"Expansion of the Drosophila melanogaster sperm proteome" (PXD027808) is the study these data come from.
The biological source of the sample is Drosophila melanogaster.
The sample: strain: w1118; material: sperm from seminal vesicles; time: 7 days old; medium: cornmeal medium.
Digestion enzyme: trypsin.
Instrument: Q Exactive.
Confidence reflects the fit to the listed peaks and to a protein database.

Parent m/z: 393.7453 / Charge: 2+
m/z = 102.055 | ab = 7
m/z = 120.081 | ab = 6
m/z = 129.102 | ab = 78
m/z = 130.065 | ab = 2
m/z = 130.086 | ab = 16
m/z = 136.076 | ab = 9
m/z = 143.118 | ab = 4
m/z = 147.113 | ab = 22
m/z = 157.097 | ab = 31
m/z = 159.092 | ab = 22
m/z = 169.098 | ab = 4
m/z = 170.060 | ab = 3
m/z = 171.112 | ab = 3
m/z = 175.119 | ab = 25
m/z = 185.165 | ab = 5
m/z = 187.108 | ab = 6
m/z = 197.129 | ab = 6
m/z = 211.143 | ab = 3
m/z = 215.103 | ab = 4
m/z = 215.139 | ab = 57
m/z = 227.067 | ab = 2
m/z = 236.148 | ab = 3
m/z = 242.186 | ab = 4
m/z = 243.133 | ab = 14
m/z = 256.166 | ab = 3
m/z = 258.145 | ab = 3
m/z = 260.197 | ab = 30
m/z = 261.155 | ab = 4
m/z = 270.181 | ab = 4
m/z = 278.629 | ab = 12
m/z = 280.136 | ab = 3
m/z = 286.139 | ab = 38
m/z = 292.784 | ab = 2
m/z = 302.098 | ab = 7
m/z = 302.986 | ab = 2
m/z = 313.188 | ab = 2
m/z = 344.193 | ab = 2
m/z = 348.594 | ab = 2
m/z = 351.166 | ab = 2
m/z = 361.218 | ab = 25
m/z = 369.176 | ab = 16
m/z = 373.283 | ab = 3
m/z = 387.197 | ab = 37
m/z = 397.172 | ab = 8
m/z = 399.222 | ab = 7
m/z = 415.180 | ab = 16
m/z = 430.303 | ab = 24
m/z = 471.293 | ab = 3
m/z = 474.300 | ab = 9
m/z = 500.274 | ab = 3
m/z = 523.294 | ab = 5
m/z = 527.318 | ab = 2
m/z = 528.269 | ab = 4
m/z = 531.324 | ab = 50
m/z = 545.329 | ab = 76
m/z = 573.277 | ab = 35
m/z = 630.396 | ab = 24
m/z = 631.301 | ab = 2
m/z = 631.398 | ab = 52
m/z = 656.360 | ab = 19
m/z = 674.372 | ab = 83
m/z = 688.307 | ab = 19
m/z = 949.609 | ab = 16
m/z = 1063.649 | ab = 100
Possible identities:
1. GVVGIVSR	98%
PTMs: none
Mass error: +0.1 ppm
Cleavages seen: 5 of 7
Observed mass: 785.476 Da
Order not shown by the fragments: G1-V2, V6-S7
Assigned peaks: 129.102: a2+ | 157.097: b2+ | 175.119: y1+ | 256.166: b3+ | 270.181: int(VGI) | 313.188: b4+ | 344.193: y3-NH3+ | 361.218: y3+ | 474.300: y4+ | 531.324: y5+ | 630.396: y6+